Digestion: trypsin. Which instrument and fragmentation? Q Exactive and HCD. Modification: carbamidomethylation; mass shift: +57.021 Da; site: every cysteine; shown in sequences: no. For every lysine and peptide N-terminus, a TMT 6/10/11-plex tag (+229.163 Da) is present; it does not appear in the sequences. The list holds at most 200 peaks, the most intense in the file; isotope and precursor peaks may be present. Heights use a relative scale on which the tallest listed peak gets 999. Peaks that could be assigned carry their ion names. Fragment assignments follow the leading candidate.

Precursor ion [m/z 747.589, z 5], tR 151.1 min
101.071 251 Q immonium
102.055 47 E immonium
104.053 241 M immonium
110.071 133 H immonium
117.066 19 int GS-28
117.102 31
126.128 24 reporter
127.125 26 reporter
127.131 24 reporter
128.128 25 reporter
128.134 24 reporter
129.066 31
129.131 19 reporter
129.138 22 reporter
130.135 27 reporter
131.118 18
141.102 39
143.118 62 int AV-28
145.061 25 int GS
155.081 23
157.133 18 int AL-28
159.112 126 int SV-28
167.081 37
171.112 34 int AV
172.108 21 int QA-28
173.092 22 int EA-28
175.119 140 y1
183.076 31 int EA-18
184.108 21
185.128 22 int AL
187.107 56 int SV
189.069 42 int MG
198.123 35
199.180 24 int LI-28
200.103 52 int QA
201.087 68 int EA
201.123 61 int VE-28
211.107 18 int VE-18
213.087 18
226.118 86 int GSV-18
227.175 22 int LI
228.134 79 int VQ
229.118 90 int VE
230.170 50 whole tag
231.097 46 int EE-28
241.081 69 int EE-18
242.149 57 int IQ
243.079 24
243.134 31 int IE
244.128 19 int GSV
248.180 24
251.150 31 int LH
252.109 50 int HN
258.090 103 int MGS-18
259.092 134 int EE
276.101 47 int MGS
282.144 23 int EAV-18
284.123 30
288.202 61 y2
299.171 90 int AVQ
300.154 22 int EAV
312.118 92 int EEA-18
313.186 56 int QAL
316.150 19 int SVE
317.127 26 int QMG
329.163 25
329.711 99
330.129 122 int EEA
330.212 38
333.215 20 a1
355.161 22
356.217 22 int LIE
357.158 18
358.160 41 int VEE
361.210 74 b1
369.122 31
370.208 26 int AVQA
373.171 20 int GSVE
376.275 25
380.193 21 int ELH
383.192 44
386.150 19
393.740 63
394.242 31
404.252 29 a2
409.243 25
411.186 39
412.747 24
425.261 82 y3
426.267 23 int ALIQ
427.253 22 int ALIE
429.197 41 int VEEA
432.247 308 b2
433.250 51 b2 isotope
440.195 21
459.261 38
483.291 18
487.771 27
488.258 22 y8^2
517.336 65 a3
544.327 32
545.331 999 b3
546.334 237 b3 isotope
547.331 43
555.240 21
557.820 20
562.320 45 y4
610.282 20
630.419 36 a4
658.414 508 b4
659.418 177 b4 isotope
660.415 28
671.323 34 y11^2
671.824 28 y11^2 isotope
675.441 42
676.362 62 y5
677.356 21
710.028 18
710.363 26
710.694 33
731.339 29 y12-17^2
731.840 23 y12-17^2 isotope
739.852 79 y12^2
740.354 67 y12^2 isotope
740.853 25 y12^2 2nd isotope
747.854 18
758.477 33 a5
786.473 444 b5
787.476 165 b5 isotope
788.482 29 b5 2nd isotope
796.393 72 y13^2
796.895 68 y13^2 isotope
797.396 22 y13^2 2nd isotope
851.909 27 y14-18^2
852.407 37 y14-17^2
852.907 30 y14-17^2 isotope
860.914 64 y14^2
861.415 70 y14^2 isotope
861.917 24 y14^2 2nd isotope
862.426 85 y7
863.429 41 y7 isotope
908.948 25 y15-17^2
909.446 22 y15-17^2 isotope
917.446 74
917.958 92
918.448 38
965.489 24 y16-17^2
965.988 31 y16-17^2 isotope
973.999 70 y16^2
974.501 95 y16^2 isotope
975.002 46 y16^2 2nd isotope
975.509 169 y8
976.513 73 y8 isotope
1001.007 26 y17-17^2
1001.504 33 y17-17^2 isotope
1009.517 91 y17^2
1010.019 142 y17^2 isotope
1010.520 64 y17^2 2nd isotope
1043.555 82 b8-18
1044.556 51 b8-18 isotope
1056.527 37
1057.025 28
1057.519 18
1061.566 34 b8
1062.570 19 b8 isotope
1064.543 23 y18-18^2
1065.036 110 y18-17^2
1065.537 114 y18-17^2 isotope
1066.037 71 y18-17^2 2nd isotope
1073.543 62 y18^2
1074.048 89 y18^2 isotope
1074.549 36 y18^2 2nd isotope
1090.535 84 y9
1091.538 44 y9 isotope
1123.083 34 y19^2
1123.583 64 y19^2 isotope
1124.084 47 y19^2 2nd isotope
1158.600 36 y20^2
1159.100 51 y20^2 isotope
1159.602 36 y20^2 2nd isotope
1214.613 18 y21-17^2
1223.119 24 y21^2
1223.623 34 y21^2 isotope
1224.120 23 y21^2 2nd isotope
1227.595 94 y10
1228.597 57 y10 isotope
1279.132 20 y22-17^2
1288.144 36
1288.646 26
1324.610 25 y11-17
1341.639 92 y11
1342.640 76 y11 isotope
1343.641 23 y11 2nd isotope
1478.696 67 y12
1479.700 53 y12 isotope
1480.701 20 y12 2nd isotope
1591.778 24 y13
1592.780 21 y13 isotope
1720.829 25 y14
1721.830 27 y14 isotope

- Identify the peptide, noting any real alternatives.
  MALIQMGSVEEAVQALIELHNHDLGENHHLR 99%

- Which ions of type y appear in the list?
  y1, y2, y3, y4, y5, y7, y8, y9, y10, y11, y12, y13, y14, y16, y17, y18, y19, y20 and y21.

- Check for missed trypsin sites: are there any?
  No missed sites.

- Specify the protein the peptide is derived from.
  Polypyrimidine tract-binding protein 1 (Ptbp1, P17225), residues 517 to 547.